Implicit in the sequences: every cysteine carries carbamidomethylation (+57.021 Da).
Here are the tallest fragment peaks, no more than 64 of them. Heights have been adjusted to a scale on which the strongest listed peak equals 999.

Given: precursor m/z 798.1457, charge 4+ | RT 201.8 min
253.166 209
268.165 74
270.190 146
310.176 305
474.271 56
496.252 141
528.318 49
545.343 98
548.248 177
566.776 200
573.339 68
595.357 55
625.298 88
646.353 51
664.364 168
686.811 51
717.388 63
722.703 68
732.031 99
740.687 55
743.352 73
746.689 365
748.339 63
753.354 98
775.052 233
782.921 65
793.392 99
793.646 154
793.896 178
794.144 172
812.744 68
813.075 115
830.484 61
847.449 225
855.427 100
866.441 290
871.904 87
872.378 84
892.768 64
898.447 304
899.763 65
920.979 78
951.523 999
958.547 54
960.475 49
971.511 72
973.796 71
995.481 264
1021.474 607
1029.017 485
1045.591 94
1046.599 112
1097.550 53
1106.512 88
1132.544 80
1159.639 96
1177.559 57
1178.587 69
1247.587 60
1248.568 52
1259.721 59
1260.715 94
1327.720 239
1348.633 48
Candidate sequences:
- LRPEVLQDLRENTEFTDHELQEWYK at M+1 (0.90)
Calculated monoisotopic mass: 3187.5574 Da | Backbone bonds with an ion: 14 of 24 | Order not fixed by the main ion series: L1-R2, P3-V5, L6-D8, L9-T13, Y24-K25
What each peak is: 253.166 [b2-NH3]; 270.190 [b2]; 310.176 [y2]; 496.252 [y3]; 566.776 [y8^2]; 595.357 [b5]; 625.298 [y4]; 732.031 [b18^3]; 746.689 [y17^3]; 748.339 [y11^2]; 753.354 [y5]; 775.052 [b19^3]; 782.921 [b13^2]; 793.392 [p-H2O^4]; 793.646 [p-NH3^4]; 793.896 [p-NH3^4+i]; 794.144 [p-NH3^4+2i]; 812.744 [b20^3]; 813.075 [b20^3+i]; 847.449 [b14^2]; 855.427 [b21^3]; 866.441 [y6]; 898.447 [b22^3]; 920.979 [b15^2]; 951.523 [b8]; 960.475 [b23^3]; 971.511 [b16^2]; 973.796 [y23^3]; 995.481 [y7]; 1029.017 [b17^2]; 1046.599 [b9-H2O]; 1097.550 [b18^2]; 1132.544 [y8]; 1247.587 [y9]; 1348.633 [y10]

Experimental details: Species sampled: Homo sapiens. Conditions of this sample: material: high-grade serous ovarian tumour tissue; clinical group: high-grade serous ovarian cancer. Proteolysis: trypsin. Fragment ions were generated by HCD.